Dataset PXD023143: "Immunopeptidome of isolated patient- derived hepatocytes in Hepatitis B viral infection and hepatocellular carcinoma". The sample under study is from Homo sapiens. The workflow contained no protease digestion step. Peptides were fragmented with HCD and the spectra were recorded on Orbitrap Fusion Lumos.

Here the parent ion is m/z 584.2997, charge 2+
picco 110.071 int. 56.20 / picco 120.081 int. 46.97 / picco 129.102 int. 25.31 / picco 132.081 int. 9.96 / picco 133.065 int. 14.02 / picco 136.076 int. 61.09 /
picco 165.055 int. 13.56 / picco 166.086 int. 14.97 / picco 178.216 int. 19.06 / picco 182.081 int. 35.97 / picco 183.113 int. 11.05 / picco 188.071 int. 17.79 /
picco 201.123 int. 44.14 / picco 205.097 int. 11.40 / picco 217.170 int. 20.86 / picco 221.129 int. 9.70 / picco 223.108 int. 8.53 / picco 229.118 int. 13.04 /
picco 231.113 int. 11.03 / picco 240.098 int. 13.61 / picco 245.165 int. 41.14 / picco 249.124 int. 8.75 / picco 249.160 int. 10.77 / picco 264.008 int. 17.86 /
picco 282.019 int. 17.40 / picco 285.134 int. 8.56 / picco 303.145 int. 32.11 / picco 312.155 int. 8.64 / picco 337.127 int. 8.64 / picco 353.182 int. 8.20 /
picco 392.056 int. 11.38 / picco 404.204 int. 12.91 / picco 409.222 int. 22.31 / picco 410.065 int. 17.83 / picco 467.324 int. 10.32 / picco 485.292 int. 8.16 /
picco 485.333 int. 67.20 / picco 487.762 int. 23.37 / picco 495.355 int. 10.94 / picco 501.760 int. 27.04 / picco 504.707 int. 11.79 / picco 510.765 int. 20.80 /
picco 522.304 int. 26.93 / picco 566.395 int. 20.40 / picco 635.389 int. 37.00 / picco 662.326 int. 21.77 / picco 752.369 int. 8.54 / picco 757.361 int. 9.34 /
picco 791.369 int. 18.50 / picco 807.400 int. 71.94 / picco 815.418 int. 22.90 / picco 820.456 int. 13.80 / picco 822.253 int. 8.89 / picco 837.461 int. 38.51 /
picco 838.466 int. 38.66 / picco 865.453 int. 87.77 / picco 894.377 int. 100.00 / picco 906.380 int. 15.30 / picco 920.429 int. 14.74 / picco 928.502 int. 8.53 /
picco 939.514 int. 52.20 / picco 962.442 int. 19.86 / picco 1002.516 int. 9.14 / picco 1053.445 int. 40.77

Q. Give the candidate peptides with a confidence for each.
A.
  (-17.03)-QQIGERGIHF - secure, 99%

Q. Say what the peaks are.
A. 110.071 imm H | 120.081 imm F | 166.086 y1 | 240.098 b2 | 285.134 y2-H2O | 303.145 y2 | 353.182 b3 | 501.760 b9++ | 752.369 b7 | 815.418 y7 | 837.461 a8 | 838.466 a8 M+1 | 865.453 b8 | 928.502 y8 | 1002.516 b9

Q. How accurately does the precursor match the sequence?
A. Calculated m/z: 584.2989; error: +1.4 ppm.